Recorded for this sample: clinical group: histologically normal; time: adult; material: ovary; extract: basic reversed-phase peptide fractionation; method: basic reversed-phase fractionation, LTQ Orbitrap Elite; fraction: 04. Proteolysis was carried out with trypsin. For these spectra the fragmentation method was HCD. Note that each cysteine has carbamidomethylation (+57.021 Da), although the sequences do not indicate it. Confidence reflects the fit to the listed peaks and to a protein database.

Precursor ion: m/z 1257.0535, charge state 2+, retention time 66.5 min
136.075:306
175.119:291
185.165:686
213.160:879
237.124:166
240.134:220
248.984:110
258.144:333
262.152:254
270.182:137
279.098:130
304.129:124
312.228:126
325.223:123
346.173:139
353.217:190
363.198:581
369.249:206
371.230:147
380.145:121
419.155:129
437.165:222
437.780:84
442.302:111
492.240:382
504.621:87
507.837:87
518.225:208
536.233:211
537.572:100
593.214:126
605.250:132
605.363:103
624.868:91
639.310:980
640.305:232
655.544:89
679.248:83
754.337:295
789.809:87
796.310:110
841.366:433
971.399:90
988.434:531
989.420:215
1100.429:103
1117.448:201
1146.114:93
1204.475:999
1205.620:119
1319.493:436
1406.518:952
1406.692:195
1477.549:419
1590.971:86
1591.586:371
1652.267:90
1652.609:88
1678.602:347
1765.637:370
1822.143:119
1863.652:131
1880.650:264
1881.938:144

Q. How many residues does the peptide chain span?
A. Its length is 23 residues.

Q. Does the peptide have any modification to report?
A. No, nothing to report.

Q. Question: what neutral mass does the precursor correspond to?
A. 2512.092 Da, found by subtracting 1.00728 from the m/z and multiplying the difference by 2.

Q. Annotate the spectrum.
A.
m/z 175.119: y_1
m/z 262.152: y_2
m/z 363.198: y_3
m/z 492.240: y_4
m/z 639.310: y_5
m/z 754.337: y_6
m/z 841.366: y_7
m/z 988.434: y_8
m/z 213.160: b_2
m/z 312.228: b_3
m/z 369.249: b_4
m/z 346.173: y_3-NH3
m/z 971.399: y_8-NH3
m/z 185.165: a_2
m/z 240.134: internal VGT-H2O
m/z 258.144: internal VGT
m/z 380.145: internal TYD
m/z 437.165: internal GTYD
m/z 136.075: immonium Y

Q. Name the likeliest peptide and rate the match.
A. LVVGTYDSSNASDSEFSDFETSR
Certainty: 0.99
Competing matches: none

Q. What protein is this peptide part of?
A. Coiled-coil domain-containing protein 8 (CCDC8, Q9H0W5), residues 92 to 114.